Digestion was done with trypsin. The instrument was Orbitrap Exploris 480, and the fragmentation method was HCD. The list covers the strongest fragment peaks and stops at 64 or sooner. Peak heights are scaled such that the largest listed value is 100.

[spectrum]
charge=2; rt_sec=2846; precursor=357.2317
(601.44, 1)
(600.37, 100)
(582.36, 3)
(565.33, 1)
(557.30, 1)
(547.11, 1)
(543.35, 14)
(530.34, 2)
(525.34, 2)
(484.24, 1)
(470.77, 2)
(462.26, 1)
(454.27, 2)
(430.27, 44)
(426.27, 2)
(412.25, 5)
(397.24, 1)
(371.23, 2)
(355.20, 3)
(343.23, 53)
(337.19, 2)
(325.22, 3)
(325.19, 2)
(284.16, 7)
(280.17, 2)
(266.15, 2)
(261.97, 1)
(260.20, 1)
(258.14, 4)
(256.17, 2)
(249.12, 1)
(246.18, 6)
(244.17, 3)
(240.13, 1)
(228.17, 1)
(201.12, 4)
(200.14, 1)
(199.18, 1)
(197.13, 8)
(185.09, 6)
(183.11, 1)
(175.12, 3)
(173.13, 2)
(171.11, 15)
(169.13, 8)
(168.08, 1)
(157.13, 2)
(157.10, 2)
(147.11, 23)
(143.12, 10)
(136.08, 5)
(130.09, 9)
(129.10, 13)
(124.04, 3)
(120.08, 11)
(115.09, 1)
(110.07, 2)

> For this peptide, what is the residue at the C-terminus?
K (lysine).

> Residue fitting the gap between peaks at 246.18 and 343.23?
The residue mass of proline (P) is 97.05, which matches the gap of 97.05.

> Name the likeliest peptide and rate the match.
LGISPVK
Conf.: near certain
Other possibilities: nothing close

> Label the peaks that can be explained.
129.10 [y1-H2O] | 130.09 [y1-NH3] | 143.12 [a2] | 147.11 [y1] | 157.10 [internal-SP-CO] | 169.13 [internal-PV-CO] | 171.11 [b2] | 173.13 [internal-IS-CO] | 183.11 [internal-IS-H2O] | 185.09 [internal-SP] | 197.13 [internal-PV] | 201.12 [internal-IS] | 228.17 [y2-H2O] | 240.13 [internal-GIS-H2O] | 246.18 [y2] | 258.14 [internal-GIS] | 266.15 [internal-SPV-H2O] | 284.16 [internal-SPV] | 325.22 [y3-H2O] | 343.23 [y3] | 355.20 [internal-GISP] | 371.23 [b4] | 397.24 [internal-ISPV] | 412.25 [y4-H2O] | 430.27 [y4] | 525.34 [y5-H2O] | 543.35 [y5] | 582.36 [y6-H2O] | 600.37 [y6]

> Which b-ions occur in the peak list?
b2 and b4.